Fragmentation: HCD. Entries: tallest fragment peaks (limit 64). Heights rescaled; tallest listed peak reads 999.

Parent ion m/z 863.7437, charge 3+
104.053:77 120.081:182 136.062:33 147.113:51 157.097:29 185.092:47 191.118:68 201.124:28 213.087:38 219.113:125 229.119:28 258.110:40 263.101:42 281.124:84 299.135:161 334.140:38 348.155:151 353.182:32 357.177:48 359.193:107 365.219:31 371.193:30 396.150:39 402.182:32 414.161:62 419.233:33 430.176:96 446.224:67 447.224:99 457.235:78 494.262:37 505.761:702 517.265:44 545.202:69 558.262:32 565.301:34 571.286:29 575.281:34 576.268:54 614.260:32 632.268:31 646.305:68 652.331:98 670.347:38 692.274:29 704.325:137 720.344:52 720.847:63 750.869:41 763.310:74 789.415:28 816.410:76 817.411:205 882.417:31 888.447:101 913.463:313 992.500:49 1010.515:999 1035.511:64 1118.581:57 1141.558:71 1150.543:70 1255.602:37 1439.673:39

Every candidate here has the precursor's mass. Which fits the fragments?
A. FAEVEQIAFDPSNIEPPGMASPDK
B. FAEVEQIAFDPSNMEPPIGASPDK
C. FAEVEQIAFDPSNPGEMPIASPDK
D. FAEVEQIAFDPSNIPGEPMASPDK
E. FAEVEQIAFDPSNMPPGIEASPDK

FAEVEQIAFDPSNMPPGIEASPDK, candidate E. The b and y ions that match come to 18 for A, 20 for B, 18 for C, 18 for D and 24 for E.

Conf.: almost certain, 99%
Assigned peaks: y1 +K 147.113, y3 +PD 359.193, y4 +S 446.224, y5 +A 517.265, y6 +E 646.305, y8 +GI 816.410, y9 +P 913.463, y9²⁺ 457.235, y10 +P 1010.515, y10²⁺ 505.761, y11 +M 1141.558, y11²⁺ 571.286, y12 +N 1255.602, y14 +PS 1439.673, y14²⁺ 720.344, b2 +FA 219.113, b3 +E 348.155, b4 +V 447.224, b5 +E 576.268, b6 +Q 704.325, b7 +I 817.411, b8 +A 888.447, b9 +F 1035.511, b10 +D 1150.543, y7-H2O²⁺ 371.193, y10-H2O 992.500, a2 191.118, a7 789.415, int(PS-CO) 157.097, int(PS) 185.092, int(EV-CO) 201.124, int(DP) 213.087, int(EV) 229.119, int(EQ) 258.110, int(FD) 263.101, int(PSN-H2O) 281.124, int(PSN) 299.135, int(AFD) 334.140, int(VEQ) 357.177, int(PPGI) 365.219, int(DPSN) 414.161, int(PSNM) 430.176, int(PPGIE) 494.262, int(PPGIEA) 565.301, Imm-M 104.053, Imm-F 120.081, y14²⁺ iso1 720.847